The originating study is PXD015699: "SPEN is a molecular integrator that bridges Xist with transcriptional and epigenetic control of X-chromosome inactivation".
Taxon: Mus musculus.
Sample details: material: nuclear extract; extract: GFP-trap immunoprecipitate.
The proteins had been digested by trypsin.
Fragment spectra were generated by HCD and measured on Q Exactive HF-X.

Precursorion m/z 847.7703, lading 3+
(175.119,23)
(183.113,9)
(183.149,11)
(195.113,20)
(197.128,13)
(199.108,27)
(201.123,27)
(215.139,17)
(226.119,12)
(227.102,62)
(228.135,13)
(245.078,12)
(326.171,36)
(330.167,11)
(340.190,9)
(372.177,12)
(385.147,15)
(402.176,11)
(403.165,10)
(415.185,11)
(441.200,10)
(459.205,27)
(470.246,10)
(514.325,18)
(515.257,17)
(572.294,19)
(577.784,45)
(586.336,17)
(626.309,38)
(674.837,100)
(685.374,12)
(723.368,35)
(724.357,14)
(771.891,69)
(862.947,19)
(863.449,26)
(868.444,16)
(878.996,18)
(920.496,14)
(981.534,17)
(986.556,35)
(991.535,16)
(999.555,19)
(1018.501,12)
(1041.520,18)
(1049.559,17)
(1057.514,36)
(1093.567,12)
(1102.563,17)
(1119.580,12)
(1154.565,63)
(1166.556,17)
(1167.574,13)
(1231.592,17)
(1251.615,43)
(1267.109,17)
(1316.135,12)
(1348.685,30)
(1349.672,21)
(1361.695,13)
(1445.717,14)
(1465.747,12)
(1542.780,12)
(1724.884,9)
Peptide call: SLEEILNSIPPPPPPAMASEAGAPR
Conf.: 0.99
Modified residues: none
Molecular formula: C112H181N29O36S
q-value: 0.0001
Protein: Structural maintenance of chromosomes protein 4 (Smc4, Q8CG47)
Residues: 55-79
Marked peaks:
(175.119,23) = y1
(183.113,9) = b2-18
(183.149,11) = n/a
(195.113,20) = int(PP)
(197.128,13) = n/a
(199.108,27) = n/a
(201.123,27) = b2
(215.139,17) = n/a
(226.119,12) = int(GAP)
(227.102,62) = n/a
(228.135,13) = int(LN)
(245.078,12) = n/a
(326.171,36) = n/a
(330.167,11) = b3
(340.190,9) = n/a
(372.177,12) = int(LEE)
(385.147,15) = n/a
(402.176,11) = n/a
(403.165,10) = n/a
(415.185,11) = n/a
(441.200,10) = b4-18
(459.205,27) = b4
(470.246,10) = n/a
(514.325,18) = n/a
(515.257,17) = n/a
(572.294,19) = b5
(577.784,45) = y12^2
(586.336,17) = n/a
(626.309,38) = y13^2
(674.837,100) = y14^2
(685.374,12) = b6
(723.368,35) = y15^2
(724.357,14) = n/a
(771.891,69) = y16^2
(862.947,19) = y18-18^2
(863.449,26) = y18-17^2
(868.444,16) = b8-18
(878.996,18) = n/a
(920.496,14) = n/a
(981.534,17) = b9-18
(986.556,35) = n/a
(991.535,16) = n/a
(999.555,19) = n/a
(1018.501,12) = n/a
(1041.520,18) = n/a
(1049.559,17) = n/a
(1057.514,36) = y11
(1093.567,12) = n/a
(1102.563,17) = n/a
(1119.580,12) = n/a
(1154.565,63) = y12
(1166.556,17) = n/a
(1167.574,13) = n/a
(1231.592,17) = n/a
(1251.615,43) = y13
(1267.109,17) = n/a
(1316.135,12) = n/a
(1348.685,30) = y14
(1349.672,21) = n/a
(1361.695,13) = n/a
(1445.717,14) = y15
(1465.747,12) = n/a
(1542.780,12) = y16
(1724.884,9) = y18-18